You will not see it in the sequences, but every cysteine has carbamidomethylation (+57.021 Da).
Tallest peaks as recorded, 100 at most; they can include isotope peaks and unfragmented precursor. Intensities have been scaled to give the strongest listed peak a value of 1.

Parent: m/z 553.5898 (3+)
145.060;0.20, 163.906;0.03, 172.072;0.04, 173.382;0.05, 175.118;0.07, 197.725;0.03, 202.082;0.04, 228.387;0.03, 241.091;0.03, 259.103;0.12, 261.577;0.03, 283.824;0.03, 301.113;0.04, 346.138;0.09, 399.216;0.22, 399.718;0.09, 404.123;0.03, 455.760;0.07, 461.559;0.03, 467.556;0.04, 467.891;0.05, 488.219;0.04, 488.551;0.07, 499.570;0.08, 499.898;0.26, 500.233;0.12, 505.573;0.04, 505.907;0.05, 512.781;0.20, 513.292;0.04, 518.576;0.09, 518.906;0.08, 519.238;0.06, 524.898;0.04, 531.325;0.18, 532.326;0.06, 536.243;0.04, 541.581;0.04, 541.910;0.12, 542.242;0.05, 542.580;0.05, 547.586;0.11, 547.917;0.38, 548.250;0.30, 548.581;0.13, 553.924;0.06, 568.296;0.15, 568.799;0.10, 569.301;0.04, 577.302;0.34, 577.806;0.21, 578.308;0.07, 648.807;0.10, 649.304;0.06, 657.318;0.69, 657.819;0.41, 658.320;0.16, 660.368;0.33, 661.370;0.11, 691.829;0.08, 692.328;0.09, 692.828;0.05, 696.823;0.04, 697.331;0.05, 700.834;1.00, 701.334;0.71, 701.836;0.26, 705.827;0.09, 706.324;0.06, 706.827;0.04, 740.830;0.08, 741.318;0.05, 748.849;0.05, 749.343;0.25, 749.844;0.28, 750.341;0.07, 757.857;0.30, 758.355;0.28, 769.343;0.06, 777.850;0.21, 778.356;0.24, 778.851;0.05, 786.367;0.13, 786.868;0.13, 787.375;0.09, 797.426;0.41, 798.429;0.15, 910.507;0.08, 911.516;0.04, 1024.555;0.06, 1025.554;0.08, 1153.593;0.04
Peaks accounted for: 175.12 y1 +R, 531.33 y5, 660.37 y6 +E, 797.43 y7 +H, 399.22 y7^2, 910.51 y8 +I, 455.76 y8^2, 1024.56 y9 +N, 512.78 y9^2, 1153.59 y10 +E, 577.30 y10^2, 657.32 y11^2 +C, 700.83 y12^2 +S, 467.56 y12^3, 757.86 y13^2 +N, 505.57 y13^3, 786.37 y14^2 +G, 145.06 b2 +SG, 259.10 b3 +N, 346.14 b4 +S, 568.30 y10-H2O^2, 648.81 y11-NH3^2, 691.83 y12-H2O^2, 692.33 y12-NH3^2, 748.85 y13-H2O^2, 749.34 y13-NH3^2, 777.85 y14-NH3^2, 241.09 b3-H2O, 547.59 precursor-H2O^3, 547.92 precursor-NH3^3, 172.07 int GN, 202.08 int NS, 404.12 int CEN, 399.72 y7^2+i, 467.89 y12^3+i, 505.91 y13^3+i, 532.33 y5+i, 548.25 precursor-NH3^3+i, 548.58 precursor-NH3^3+2i, 568.80 y10-H2O^2+i, 569.30 y10-H2O^2+2i, 577.81 y10^2+i, 578.31 y10^2+2i, 649.30 y11-NH3^2+i, 657.82 y11^2+i, 658.32 y11^2+2i, 661.37 y6+i, 692.83 y12-NH3^2+i, 701.33 y12^2+i, 701.84 y12^2+2i, 749.84 y13-NH3^2+i, 750.34 y13-NH3^2+2i, 758.36 y13^2+i, 778.36 y14-NH3^2+i, 778.85 y14-NH3^2+2i, 786.87 y14^2+i, 787.38 y14^2+2i, 798.43 y7+i, 911.52 y8+i, 1025.55 y9+i
Candidates, best first:
  SGNSCENIHEGSVIR: 99%
Mods: only the fixed ones; Molecular formula: C65H107N23O26S; Calculated monoisotopic mass: 1657.7478 Da; Intensity explained: 84%; Bond coverage: 11 of 14; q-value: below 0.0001; Protein: Uncharacterized protein (FEAC_25880, A0A0D8FQY1); Residues: 379-393; Measured neutral mass: 1657.748 Da; Residues whose order the peaks leave open: G11-I14

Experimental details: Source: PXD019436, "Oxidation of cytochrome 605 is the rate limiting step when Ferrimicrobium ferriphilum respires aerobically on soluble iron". Species: Ferrimicrobium acidiphilum DSM 19497. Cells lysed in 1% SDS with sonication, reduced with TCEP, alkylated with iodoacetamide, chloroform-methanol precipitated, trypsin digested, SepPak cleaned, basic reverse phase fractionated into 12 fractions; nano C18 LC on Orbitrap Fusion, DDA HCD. Experimental condition: strain: DSM 19497; material: cells. enzyme=trypsin. Spectra were recorded on Orbitrap Fusion using HCD fragmentation.